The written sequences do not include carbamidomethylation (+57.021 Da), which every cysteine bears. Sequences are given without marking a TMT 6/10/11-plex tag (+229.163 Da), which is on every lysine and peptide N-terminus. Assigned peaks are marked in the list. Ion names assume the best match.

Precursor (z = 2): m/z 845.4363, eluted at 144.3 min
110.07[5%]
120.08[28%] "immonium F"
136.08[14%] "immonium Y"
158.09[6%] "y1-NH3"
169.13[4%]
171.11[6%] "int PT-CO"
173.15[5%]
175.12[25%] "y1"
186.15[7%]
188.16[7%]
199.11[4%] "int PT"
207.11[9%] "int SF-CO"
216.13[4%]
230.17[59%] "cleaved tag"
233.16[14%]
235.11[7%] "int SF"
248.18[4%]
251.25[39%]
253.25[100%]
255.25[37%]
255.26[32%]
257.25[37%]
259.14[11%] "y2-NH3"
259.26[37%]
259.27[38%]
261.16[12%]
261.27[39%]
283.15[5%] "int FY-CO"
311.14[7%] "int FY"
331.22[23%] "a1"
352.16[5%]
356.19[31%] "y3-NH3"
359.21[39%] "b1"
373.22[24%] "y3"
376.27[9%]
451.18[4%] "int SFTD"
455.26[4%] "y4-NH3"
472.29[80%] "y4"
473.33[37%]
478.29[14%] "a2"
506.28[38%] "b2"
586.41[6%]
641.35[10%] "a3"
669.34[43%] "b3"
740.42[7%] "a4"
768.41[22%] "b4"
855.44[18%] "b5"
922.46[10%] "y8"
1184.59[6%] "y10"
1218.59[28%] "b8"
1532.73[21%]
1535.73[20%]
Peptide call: EFYVSFTDVPTR, 0.99
Mods: only the fixed ones | Share of listed intensity explained: 53% | Bonds covered: 8 of 11 | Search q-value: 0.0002 | Measured neutral mass: 1688.858 Da

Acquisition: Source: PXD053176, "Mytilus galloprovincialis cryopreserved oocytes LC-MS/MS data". The sample was obtained from Mytilus galloprovincialis. Recorded for this sample: material: oocytes; multiplexed conditions: seawater control, DMSO 1.5 M, ethylene glycol 1.5 M, each cryoprotectant with flash freezing or monitored slow freezing; fraction: 5. Cleaved with trypsin. The peptides were measured on LTQ Orbitrap Elite.